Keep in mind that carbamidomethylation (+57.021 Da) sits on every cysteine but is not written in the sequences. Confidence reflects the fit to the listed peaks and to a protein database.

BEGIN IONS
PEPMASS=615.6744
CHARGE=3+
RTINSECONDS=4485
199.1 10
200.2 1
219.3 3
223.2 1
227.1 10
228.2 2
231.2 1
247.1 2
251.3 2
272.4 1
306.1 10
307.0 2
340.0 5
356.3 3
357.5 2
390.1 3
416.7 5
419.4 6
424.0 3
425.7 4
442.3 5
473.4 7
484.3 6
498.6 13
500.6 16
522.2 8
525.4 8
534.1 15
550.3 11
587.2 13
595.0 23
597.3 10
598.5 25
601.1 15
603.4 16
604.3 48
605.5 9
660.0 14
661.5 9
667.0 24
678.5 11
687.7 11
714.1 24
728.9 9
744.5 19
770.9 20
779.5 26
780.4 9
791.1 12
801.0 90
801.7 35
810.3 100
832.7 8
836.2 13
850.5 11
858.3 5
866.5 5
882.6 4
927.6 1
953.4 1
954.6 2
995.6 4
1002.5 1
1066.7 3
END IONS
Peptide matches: {"IILNKADNLATQMLMR": 0.99}
Modifications: none; Error: +0.1 ppm; Share of listed intensity explained: 50%; Backbone bonds with an ion: 10 of 15; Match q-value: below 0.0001
Ions assigned: 227.1: b2; 306.1: y2; 419.4: y3; 425.7: y7²⁺; 473.4: y8-H2O²⁺; 498.6: b9²⁺; 534.1: b10²⁺; 550.3: y4; 661.5: y5-NH3; 678.5: y5; 714.1: b13²⁺; 744.5: y13-H2O²⁺; 779.5: y6; 780.4: y6 iso1; 801.0: y14-H2O²⁺; 810.3: y14²⁺; 836.2: b15²⁺; 850.5: y7; 866.5: y15²⁺; 882.6: b8; 995.6: b9; 1066.7: b10

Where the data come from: The enzyme used for digestion was trypsin. Fragment m/z values are accurate only to about 0.5.